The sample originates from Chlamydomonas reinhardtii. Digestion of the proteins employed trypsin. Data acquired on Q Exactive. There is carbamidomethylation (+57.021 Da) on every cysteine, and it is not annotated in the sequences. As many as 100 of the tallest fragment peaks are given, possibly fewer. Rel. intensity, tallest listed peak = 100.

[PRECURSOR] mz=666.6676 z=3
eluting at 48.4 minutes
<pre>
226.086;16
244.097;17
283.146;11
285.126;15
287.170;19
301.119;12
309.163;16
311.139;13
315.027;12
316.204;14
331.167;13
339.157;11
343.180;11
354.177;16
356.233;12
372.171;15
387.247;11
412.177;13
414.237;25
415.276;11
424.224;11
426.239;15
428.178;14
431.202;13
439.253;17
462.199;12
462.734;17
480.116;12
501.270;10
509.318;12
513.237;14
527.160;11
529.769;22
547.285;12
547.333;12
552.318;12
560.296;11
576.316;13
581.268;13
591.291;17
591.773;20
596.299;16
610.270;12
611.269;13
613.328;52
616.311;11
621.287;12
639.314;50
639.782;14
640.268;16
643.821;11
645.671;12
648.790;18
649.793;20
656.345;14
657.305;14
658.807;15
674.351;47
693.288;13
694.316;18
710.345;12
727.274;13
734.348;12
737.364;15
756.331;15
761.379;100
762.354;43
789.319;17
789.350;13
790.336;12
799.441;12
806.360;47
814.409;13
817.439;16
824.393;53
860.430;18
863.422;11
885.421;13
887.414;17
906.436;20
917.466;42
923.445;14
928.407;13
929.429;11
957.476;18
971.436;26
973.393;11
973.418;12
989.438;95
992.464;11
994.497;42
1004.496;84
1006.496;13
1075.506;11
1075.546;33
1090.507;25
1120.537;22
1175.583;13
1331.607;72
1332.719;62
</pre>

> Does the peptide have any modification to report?
No, nothing to report.

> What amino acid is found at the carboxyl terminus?
Lysine, written K.

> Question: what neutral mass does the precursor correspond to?
Take the m/z, subtract 1.00728, multiply what remains by 3, and you get 1996.981 Da.

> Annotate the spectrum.
283.146 a2, 311.139 b2, 560.296 y6, 639.314 b5, 656.345 y7-H2O, 674.351 y7, 710.345 b6, 761.379 y8, 824.393 b7, 906.436 b8-NH3, 917.466 y10, 923.445 b8, 994.497 b9, 1004.496 y11, 1075.546 y12, 1120.537 b11-H2O

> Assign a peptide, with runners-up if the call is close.
  YFTNLANVASGVSNSSAPAK - secure, 99%

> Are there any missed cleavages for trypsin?
The peptide contains none.

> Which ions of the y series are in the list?
y6, y7, y8, y10, y11 and y12.